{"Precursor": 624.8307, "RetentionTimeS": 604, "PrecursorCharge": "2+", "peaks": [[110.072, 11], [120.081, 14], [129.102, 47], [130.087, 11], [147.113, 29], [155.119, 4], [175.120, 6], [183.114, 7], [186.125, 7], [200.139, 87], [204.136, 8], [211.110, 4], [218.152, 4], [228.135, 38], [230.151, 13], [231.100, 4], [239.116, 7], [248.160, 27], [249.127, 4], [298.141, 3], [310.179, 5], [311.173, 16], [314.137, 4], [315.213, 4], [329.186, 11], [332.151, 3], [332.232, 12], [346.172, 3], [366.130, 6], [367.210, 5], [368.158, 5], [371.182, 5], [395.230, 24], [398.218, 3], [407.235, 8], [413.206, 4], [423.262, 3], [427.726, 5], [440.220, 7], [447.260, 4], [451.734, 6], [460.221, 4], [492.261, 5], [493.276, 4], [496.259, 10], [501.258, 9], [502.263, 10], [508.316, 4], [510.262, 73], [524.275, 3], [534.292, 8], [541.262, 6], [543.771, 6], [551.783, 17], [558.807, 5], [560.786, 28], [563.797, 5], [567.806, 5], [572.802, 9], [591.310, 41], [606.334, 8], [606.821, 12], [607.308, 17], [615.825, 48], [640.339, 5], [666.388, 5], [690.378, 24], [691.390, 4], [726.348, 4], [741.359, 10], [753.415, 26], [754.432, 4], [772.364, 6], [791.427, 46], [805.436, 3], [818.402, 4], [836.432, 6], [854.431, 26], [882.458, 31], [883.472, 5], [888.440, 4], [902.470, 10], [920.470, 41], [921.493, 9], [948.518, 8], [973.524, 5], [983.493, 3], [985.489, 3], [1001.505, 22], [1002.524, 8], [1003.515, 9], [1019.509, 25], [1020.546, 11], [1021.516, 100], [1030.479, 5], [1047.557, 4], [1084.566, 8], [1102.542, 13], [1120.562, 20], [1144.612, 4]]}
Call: KTHESSAIFTK
Posterior probability: 90%
Alternative assignments: nothing close
Modified residues: none; Theoretical neutral mass: 1247.6510 Da; Mass error: -3.3 ppm; Intensity explained: 43%; Backbone bonds with an ion: 9 of 10; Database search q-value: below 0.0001; Organism: Cellulophaga lytica; Precursor neutral mass: 1247.647 Da
Peak identities: 147.11 (y1) | 248.16 (y2) | 395.23 (y3) | 508.32 (y4) | 666.39 (y6) | 753.42 (y7) | 882.46 (y8) | 1019.51 (y9) | 510.26 (y9(2+)) | 1120.56 (y10) | 560.79 (y10(2+)) | 230.15 (b2) | 367.21 (b3) | 496.26 (b4) | 741.36 (b7) | 371.18 (b7(2+)) | 854.43 (b8) | 427.73 (b8(2+)) | 1001.51 (b9) | 501.26 (b9(2+)) | 1102.54 (b10) | 551.78 (b10(2+)) | 129.10 (y1-18) | 130.09 (y1-17) | 836.43 (b8-18) | 983.49 (b9-18) | 615.83 (p-18(2+)) | 368.16 (THE internal) | 110.07 (immonium H) | 120.08 (immonium F)
Likely interfering peptide: NLTETVGSDKGK (2+), giving 204.14 (y2) | 228.14 (b2) | 332.23 (y3) | 447.26 (y4) | 534.29 (y5) | 591.31 (y6) | 690.38 (y7) | 791.43 (y8) | 920.47 (y9) | 1021.52 (y10)

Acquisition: Organisms in this study: Cellulophaga lytica and Pseudosulfitobacter pseudonitzschiae. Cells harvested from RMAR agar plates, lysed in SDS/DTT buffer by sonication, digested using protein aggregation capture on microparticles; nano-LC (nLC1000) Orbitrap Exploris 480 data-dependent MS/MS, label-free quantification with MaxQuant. The sample: material: cells from agar colonies; medium: RMAR agar (1.2% agar). The proteins underwent trypsin digestion. Instrument and fragmentation method: Orbitrap Exploris 480, HCD.